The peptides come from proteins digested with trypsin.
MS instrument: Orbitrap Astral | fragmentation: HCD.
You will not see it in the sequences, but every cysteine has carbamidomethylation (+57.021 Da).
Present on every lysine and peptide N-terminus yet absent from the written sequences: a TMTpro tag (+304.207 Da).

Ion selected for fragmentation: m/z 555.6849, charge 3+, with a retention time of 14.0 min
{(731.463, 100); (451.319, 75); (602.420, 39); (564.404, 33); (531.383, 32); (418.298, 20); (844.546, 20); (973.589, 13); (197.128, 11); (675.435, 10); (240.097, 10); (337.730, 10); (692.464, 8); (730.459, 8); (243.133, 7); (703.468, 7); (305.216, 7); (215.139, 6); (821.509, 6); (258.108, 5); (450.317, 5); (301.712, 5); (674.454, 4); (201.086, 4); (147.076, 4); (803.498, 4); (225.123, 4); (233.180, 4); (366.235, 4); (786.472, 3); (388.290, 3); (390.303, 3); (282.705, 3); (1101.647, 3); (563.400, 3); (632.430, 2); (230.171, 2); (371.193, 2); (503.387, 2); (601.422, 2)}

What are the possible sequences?
LLAELEQLK
Posterior probability: 0.99

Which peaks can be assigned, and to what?
mz,ion
201.086,internal-AE
215.139,internal-EL-CO
225.123,internal-EL-H2O
240.097,internal-EQ-H2O
243.133,internal-EL
258.108,internal-EQ
282.705,y2²⁺
305.216,intact tag
371.193,internal-LEQ
390.303,a1
418.298,b1
451.319,y1
503.387,a2
531.383,b2
564.404,y2
602.420,b3
674.454,y3-H2O
675.435,y3-NH3
692.464,y3
703.468,a4
731.463,b4
803.498,y4-H2O
821.509,y4
844.546,b5
973.589,b6
1101.647,b7